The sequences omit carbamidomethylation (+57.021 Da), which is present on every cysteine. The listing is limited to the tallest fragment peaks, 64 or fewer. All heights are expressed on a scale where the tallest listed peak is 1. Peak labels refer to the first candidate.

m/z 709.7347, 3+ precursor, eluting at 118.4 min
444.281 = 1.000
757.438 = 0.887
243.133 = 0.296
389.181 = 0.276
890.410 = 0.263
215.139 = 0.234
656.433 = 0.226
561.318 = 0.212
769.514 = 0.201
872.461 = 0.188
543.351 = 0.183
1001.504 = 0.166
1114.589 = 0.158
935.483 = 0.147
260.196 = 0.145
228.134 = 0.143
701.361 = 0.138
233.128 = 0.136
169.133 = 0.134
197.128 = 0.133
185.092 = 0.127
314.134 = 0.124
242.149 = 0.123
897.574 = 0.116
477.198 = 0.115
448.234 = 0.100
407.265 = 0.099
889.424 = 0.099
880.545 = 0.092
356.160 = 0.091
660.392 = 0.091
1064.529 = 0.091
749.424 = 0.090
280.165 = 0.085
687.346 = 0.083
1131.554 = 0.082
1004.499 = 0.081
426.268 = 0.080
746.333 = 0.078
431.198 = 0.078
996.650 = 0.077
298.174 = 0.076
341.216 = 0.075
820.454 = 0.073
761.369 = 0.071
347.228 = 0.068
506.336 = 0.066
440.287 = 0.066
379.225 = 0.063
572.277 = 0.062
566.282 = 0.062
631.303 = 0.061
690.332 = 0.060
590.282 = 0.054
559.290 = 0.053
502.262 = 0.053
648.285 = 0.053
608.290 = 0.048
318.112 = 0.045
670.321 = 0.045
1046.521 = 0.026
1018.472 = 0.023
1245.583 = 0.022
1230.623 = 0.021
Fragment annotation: {"260.196": "y2", "347.228": "y3", "444.281": "y4", "543.351": "y5", "656.433": "y6", "769.514": "y7", "897.574": "y8", "996.650": "y9", "243.133": "b2", "890.410": "b8", "1131.554": "b10", "566.282": "b10++", "1230.623": "b11", "426.268": "y4-H2O", "880.545": "y8-NH3", "440.287": "y8-H2O++", "670.321": "b6-H2O", "215.139": "a2", "280.165": "int. PSI-H2O", "298.174": "int. PSI", "318.112": "int. DAM", "341.216": "int. LQV", "431.198": "int. DAML"}
Peptide call: IEAMKDAMLQVQLLVPSIK
Certainty: 99%
Modifications: none
Chemical formula: C95H167N23O27S2
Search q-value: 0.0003
Residues the ladder does not order: I1-E2, A3-M8, L9-Q10, I18-K19

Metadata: Source organism: Salmo salar. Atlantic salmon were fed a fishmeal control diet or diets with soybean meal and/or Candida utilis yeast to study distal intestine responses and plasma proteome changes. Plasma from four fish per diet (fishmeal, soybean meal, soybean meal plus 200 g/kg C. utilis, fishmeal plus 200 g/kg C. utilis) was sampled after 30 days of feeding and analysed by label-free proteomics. Sample conditions: material: blood plasma. The peptides come from proteins digested with trypsin. Note that the instrument was Q Exactive.